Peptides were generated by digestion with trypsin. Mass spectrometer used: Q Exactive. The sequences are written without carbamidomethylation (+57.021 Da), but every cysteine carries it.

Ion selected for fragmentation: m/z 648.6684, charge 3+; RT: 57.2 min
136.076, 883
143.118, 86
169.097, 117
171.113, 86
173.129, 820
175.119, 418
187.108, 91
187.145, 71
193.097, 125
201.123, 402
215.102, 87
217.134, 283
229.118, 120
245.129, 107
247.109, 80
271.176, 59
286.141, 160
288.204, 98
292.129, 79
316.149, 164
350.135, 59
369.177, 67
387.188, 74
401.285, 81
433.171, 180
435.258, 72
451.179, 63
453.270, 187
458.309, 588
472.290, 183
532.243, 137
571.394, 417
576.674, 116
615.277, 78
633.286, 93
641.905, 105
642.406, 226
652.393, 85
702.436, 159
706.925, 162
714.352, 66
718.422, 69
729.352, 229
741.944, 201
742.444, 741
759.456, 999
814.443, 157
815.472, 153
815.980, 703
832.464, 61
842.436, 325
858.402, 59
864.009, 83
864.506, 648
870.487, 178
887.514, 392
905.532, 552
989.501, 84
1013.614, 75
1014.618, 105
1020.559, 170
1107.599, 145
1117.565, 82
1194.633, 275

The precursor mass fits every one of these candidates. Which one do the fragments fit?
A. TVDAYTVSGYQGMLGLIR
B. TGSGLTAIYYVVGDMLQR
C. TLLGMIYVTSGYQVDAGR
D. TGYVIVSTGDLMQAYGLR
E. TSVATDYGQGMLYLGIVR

TVDAYTVSGYQGMLGLIR, labeled A. Number of matched b and y ions: 13 for A, 1 for B, 1 for C, 2 for D and 1 for E.

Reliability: 99%
Identified fragments: 136.076 imm(Y) | 143.118 int(LG-CO) | 169.097 int(VS-H2O) | 171.113 int(LG) | 173.129 a2 | 175.119 y1 | 187.108 int(VS) | 201.123 b2 | 215.102 int(VD) | 271.176 y2-NH3 | 286.141 int(VDA) | 288.204 y2 | 292.129 int(YQ) | 316.149 b3 | 350.135 int(DAY) | 369.177 b4-H2O | 387.188 b4 | 401.285 y3 | 458.309 y4 | 532.243 b5-H2O | 571.394 y5 | 633.286 b6-H2O | 702.436 y6 | 759.456 y7 | 870.487 y8-NH3 | 887.514 y8 | 1107.599 y10 | 1194.633 y11